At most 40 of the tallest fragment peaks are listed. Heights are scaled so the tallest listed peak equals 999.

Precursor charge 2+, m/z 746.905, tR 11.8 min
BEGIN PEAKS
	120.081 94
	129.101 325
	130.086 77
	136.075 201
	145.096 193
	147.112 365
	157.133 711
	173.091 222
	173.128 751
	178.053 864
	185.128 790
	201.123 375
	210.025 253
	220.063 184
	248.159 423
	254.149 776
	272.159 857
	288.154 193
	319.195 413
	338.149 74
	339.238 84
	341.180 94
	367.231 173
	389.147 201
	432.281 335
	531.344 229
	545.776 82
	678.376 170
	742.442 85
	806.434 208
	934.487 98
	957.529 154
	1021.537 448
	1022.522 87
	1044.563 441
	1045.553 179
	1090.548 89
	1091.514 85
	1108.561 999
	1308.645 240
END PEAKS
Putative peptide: ALSISSQQM(ox)VLATK (confidence 99%)
Elemental formula: C63H113N17O22S; Calculated monoisotopic mass: 1491.7967 Da; Intensity explained: 79%; Bond coverage: 12 of 13; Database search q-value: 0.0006; From protein: Talin-A (talA, P0CE95); Residues: 2042-2055; Precursor neutral mass: 1491.795 Da
Fragment ions:
BEGIN PEAKS
	120.081 94 <?>
	129.101 325 <y1-H2O>
	130.086 77 <y1-NH3>
	136.075 201 <?>
	145.096 193 <internal AT-CO>
	147.112 365 <y1>
	157.133 711 <a2>
	173.091 222 <internal AT>
	173.128 751 <internal LS-CO>
	178.053 864 <?>
	185.128 790 <b2>
	201.123 375 <internal LS>
	210.025 253 <?>
	220.063 184 <?>
	248.159 423 <y2>
	254.149 776 <b3-H2O>
	272.159 857 <b3>
	288.154 193 <internal SIS>
	319.195 413 <y3>
	338.149 74 <?>
	339.238 84 <?>
	341.180 94 <?>
	367.231 173 <b4-H2O>
	389.147 201 <?>
	432.281 335 <y4>
	531.344 229 <y5>
	545.776 82 <y10-H2O(2+)>
	678.376 170 <y6>
	742.442 85 <y7-CH4SO>
	806.434 208 <y7>
	934.487 98 <y8>
	957.529 154 <y9-CH4SO>
	1021.537 448 <y9>
	1022.522 87 <?>
	1044.563 441 <y10-CH4SO>
	1045.553 179 <?>
	1090.548 89 <y10-H2O>
	1091.514 85 <?>
	1108.561 999 <y10>
	1308.645 240 <?>
END PEAKS

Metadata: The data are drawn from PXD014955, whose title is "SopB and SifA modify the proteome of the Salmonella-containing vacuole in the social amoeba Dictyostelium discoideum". Organisms in this study: Dictyostelium discoideum and Salmonella enterica subsp. enterica serovar Typhimurium str. 14028S. Experimental condition: fraction: gel slice 1. Peptides were generated by digestion with trypsin. Acquisition: HCD on Q Exactive.